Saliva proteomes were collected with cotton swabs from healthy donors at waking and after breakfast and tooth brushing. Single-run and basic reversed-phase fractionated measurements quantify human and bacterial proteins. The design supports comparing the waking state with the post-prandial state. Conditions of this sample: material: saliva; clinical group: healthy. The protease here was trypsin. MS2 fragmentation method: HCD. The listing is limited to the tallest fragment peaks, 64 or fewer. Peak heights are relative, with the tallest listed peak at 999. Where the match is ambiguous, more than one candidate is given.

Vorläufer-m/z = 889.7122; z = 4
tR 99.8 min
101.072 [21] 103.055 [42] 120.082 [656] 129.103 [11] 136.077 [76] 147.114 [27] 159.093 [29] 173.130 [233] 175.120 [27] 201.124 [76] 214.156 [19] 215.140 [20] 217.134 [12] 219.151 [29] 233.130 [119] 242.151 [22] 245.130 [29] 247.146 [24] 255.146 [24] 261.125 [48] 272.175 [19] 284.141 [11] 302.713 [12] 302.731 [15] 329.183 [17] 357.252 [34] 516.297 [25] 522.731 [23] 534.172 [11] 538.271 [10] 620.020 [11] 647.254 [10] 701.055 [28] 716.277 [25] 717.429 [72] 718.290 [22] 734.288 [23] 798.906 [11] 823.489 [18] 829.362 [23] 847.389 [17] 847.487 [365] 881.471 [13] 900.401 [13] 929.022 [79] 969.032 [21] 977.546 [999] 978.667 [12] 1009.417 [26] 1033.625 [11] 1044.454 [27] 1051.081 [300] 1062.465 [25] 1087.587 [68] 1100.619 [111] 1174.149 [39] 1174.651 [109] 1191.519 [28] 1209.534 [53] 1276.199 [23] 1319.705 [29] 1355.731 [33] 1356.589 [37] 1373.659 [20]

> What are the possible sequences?
SISDSDELASGFFVFPYPYPFRPLPPIPFPR [almost certain, 99%]

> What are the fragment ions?
977.546 is y16(2+), 120.082 is immonium F, 847.487 is y14(2+), 1051.081 is y17(2+), 173.130 is a2, 233.130 is int(PY-CO), 1100.619 is y18(2+), 929.022 is y15(2+), 201.124 is b2, 136.077 is immonium Y, 717.429 is y12(2+), 1209.534 is b12, 261.125 is int(PY), 1174.149 is y19(2+), 245.130 is int(FP), 219.151 is int(FV-CO), 1319.705 is y22(2+), 701.055 is y17(3+), 1191.519 is b12-H2O, 1044.454 is b11-H2O, 175.120 is y1, 716.277 is b7-H2O, 516.297 is y4, 1062.465 is b11, 255.146 is y2-NH3, 247.146 is int(FV), 829.362 is b8-H2O, 734.288 is b7, 1276.199 is y21(2+), 969.032 is y16-NH3(2+), 272.175 is y2, 823.489 is y7, 329.183 is int(LASG), 900.401 is b9-H2O, 217.134 is int(FP-CO), 1033.625 is y9

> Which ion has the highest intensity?
Assignment for m/z 977.546: y16(2+), i.e. the last 16 residues (PYPYPFRPLPPIPFPR), charge 2+.

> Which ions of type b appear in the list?
b2, b7, b11 and b12.

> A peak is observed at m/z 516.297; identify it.
That's y4 at m/z 516.297, in other words the last 4 residues (PFPR), charge 1+.